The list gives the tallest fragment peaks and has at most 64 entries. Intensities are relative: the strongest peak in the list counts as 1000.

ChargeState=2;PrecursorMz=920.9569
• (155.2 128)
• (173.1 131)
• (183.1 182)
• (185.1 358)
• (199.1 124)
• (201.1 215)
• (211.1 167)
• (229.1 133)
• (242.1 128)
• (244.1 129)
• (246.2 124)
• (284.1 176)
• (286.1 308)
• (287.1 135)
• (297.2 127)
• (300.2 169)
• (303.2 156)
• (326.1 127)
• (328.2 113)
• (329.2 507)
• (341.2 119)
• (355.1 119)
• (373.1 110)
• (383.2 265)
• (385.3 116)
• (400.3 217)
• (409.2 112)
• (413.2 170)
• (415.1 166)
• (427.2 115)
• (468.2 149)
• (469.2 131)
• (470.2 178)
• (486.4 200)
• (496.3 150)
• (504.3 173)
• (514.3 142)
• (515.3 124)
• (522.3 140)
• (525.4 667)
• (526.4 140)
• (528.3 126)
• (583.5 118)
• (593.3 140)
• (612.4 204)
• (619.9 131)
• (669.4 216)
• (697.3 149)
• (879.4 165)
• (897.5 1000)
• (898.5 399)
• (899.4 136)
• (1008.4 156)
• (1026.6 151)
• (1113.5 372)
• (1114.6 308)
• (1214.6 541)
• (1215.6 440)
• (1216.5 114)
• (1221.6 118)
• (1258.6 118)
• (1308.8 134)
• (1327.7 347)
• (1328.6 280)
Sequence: EVDGLLTSEPMGSPVSSK(+8.01) (confidence 0.99)
Formula: C71[13C]6H129N17[15N]2O30S; Calculated mass: 1839.9015 Da; Precursor mass error: -1.2 ppm; Matched intensity: 54%; Backbone bonds with an ion: 12 of 17; Species: Homo sapiens; Measured neutral mass: 1839.899 Da; Residues the ladder does not order: E1-V2, D3-L5, P10-M11, P14-V15
Identified fragments: 897.5 y9, 525.4 y5, 1214.6 y12, 329.2 y3, 1215.6 y12 13C, 898.5 y9 13C, 1113.5 y11, 1327.7 y13, 1114.6 y11 13C, 1328.6 y13 13C, 383.2 b4-H2O, 669.4 y7, 201.1 a2, 612.4 y6, 211.1 b2-H2O, 1026.6 y10, 496.3 b5-H2O, 514.3 b5, 526.4 y5 13C, 229.1 b2, 155.2 y1, 242.1 y2, 326.1 b3-H2O, 373.1 a4

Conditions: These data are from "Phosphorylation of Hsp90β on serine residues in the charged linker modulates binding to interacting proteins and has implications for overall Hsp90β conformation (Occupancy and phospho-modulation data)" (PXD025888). The sample under study is from Homo sapiens. Measurements were performed with Orbitrap Fusion as the instrument. Fragment tolerance: 0.5 m/z.